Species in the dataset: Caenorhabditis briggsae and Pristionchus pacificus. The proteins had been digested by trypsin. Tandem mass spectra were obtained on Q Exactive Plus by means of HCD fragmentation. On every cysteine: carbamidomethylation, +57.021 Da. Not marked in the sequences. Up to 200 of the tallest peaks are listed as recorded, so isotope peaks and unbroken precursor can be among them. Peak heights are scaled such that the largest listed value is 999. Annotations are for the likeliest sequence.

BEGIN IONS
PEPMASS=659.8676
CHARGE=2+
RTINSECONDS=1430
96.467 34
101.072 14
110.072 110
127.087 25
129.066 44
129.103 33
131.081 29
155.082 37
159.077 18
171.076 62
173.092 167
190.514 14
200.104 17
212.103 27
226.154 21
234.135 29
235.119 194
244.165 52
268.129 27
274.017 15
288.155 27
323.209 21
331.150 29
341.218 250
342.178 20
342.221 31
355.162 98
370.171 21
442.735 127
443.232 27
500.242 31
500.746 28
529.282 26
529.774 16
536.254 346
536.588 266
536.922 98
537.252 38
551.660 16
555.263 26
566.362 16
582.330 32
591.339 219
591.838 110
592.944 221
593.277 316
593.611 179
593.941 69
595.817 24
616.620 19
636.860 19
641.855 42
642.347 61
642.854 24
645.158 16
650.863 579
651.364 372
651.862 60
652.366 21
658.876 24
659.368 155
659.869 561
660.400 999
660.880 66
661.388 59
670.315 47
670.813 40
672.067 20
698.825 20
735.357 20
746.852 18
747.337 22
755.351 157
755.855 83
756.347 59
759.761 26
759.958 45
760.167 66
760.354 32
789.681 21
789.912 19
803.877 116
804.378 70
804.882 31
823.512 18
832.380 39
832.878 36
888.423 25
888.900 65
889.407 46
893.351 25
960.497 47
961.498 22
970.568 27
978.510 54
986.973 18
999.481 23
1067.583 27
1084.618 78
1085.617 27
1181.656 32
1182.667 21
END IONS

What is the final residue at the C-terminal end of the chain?
Lysine (K).

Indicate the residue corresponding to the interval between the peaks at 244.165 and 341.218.
Measured gap 97.053 versus residue mass 97.053: a match to proline (P).

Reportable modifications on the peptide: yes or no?
No, nothing to report.

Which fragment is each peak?
imm H at 110.072, y1-H2O+ at 129.103, y2-H2O+ at 226.154, b2+ at 235.119, y2+ at 244.165, y3-H2O+ at 323.209, b3-H2O+ at 331.150, y3+ at 341.218, y3+ 13C at 342.221, b9-H2O++ at 529.282, b9-NH3++ at 529.774, y5+ at 566.362, y10-H2O++ at 582.330, y10++ at 591.339, y10++ 13C at 591.838, parent-H2O++ at 650.863, parent-H2O++ 13C at 651.364, parent-H2O++ 13C2 at 651.862, parent-H2O++ 13C3 at 652.366, parent++ at 659.869, b6-H2O+ at 735.357, y7+ at 823.512, b8-H2O+ at 960.497, b8-H2O+ 13C at 961.498, y8+ at 970.568, b8+ at 978.510, y9-NH3+ at 1067.583, y9+ at 1084.618, y9+ 13C at 1085.617, y10+ at 1181.656, y10+ 13C at 1182.667

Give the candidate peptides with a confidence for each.
HPNFEKPKPPK (almost certain)

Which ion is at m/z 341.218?
The peak at m/z 341.218 is the ion y3+, which here means the last 3 residues (PPK), charge 1+.

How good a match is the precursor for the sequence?
Theoretical m/z 659.8670; mass error +1.0 ppm.

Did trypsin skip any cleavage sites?
The peptide contains none.

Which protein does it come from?
Protein CBR-LET-75 (myo-1, A8Y189, Caenorhabditis briggsae), residues 621 to 631; it is shared, with other genes numbering 9.